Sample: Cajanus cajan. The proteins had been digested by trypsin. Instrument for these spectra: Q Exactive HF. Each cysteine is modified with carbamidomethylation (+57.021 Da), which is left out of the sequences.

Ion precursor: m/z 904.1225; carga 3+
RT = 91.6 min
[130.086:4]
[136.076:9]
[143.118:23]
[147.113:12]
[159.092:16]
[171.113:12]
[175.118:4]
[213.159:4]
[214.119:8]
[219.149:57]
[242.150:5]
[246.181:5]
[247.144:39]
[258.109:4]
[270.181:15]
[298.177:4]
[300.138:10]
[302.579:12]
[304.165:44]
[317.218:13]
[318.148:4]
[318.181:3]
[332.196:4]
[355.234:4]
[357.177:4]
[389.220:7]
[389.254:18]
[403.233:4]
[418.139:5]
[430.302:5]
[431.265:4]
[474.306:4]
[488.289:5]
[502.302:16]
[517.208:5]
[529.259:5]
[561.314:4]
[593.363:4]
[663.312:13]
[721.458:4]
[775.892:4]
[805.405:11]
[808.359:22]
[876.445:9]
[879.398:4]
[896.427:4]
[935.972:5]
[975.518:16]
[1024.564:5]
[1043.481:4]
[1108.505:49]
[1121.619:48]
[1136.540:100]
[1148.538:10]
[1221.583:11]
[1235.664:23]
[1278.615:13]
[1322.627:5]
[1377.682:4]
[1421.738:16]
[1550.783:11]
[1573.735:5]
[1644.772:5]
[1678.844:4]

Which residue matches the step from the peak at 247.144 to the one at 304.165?
Delta = 57.021; match: glycine (G) (residue mass 57.021).

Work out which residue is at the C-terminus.
K = lysine.

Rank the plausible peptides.
  FVGIVNGMDVQEWNPSTDKYIAVK (98%)

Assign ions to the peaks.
{"y1-NH3": 130.086, "immonium Y": 136.076, "internal-GI-CO": 143.118, "y1": 147.113, "immonium W": 159.092, "internal-GI": 171.113, "internal-IV": 213.159, "internal-VN": 214.119, "a2": 219.149, "y2": 246.181, "b2": 247.144, "internal-QE": 258.109, "internal-VGI": 270.181, "b3": 304.165, "y3": 317.218, "internal-VQE": 357.177, "internal-NGMD": 418.139, "y4": 430.302, "internal-PSTDK": 529.259, "y10^2": 561.314, "y5": 593.363, "y6": 721.458, "y13^2": 775.892, "y9": 1024.564, "y10": 1121.619, "y11": 1235.664, "y12": 1421.738, "y13": 1550.783, "y14": 1678.844}